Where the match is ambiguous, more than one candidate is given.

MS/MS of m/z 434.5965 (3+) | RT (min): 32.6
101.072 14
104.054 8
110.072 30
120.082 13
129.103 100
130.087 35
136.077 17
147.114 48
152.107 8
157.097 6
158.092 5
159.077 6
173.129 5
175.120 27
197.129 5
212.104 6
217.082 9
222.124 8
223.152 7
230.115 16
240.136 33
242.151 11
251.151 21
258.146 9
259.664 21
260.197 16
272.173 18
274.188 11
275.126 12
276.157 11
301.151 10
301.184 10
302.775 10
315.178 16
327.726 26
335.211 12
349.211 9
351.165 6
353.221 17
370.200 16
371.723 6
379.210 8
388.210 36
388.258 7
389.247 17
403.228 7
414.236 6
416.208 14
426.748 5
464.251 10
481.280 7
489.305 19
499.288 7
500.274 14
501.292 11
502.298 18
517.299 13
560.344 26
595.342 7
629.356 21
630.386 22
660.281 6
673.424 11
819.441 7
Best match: LHHIQIATGAIK, 99%
Theoretical neutral mass: 1300.7616 Da
Precursor mass error: +4.7 ppm
Intensity explained: 51%
Bonds covered: 9 of 11
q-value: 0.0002
Order not shown by the fragments: L1-H2, G9-A10
Assignments: y1-H2O at 129.10; y1 at 147.11; b3 at 388.21; y1-NH3 at 130.09; imm H at 110.07; y6 at 560.34; b5 at 629.36; b2 at 251.15; y5 at 489.31; b3-H2O at 370.20; internal ATG at 230.12; b5 2+ at 315.18; y2 at 260.20; imm Q at 101.07; b4 at 501.29; internal GAI at 242.15; y7 at 673.42; internal ATGA at 301.15; internal HIQ at 379.21; a2 at 223.15; y4 at 388.26; b6 2+ at 371.72; internal ATG-H2O at 212.10; internal QIAT at 414.24

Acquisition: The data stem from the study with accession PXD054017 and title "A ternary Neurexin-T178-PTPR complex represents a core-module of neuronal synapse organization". Species in the dataset: Mus musculus and Rattus norvegicus. Proteins were proteolysed with trypsin. Fragmentation was carried out by HCD.